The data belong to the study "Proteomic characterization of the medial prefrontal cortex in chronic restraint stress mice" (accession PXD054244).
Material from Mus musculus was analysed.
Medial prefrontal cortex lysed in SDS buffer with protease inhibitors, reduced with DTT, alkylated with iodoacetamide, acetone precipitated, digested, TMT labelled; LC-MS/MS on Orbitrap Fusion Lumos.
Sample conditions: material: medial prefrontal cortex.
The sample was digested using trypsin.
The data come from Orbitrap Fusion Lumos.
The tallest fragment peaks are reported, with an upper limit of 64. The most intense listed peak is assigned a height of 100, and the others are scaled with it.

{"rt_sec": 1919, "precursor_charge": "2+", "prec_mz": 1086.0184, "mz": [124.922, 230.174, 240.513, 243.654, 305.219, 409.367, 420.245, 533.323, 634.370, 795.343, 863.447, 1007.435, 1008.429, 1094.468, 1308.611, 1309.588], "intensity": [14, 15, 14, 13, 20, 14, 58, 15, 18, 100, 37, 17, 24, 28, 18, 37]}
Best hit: [+304.2071]-DLTGGDLTSPDASASSC[+57.0215]GR
Probability correct: 0.90
PTMs: a TMTpro tag on the N-terminus and carbamidomethylation on C17
Elemental formula: C80[13C]7H144N24[15N]2O36S
Monoisotopic mass: 2170.0133 Da
Matched intensity: 70%
Bonds covered: 7 of 18
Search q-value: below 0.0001
From protein: Neurabin-1 (Ppp1r9a, H3BJD6)
Measured neutral mass: 2170.022 Da
Peaks accounted for: whole tag = 305.219, b1 = 420.245, b2 = 533.323, b3 = 634.370, y8 = 795.343, b6 = 863.447, y10 = 1007.435, y11 = 1094.468, y13 = 1308.611